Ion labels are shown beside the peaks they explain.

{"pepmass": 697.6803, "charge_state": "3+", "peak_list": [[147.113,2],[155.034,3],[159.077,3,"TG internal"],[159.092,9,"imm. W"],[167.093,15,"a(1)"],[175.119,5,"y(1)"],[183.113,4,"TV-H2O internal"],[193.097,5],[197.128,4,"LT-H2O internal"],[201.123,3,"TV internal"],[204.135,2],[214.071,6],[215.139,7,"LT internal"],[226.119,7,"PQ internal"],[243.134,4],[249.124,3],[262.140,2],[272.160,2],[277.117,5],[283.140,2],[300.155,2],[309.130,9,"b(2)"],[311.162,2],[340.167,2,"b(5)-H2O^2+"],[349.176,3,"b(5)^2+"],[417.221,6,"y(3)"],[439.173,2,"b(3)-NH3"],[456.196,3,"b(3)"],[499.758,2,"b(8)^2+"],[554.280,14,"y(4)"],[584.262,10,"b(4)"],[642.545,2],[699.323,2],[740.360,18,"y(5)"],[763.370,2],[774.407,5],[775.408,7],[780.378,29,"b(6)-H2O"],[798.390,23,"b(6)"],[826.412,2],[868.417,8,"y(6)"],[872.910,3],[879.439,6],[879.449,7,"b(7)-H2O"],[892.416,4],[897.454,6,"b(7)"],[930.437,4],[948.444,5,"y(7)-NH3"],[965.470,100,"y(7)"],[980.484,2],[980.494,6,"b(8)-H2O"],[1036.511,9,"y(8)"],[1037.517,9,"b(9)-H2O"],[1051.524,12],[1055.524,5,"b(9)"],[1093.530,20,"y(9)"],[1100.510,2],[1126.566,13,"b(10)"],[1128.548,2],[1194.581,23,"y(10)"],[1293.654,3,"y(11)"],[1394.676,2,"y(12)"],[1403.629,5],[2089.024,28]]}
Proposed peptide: H(cam)NFQLTVTGAPQWHNQR
ID confidence: 0.55
Lower-ranked matches: (cam)-HNFQLTVTGAPQWHNQR [0.15]; something else [0.30]
These differ only in where the modification sits.

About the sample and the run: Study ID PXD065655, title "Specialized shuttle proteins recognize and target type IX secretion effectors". The sample was sourced from Flavobacterium johnsoniae. The sample: strain: CJ1827 (streptomycin-resistant derivative of ATCC 17061); material: cell lysate; medium: Casitone Yeast Extract (CYE); extract: anti-GFP co-immunoprecipitation after DSSO cross-linking. Protein digestion was performed with trypsin. These spectra were measured on Q Exactive Plus. Fragment peaks have been charge-reduced to 1+ wherever their charge could be determined.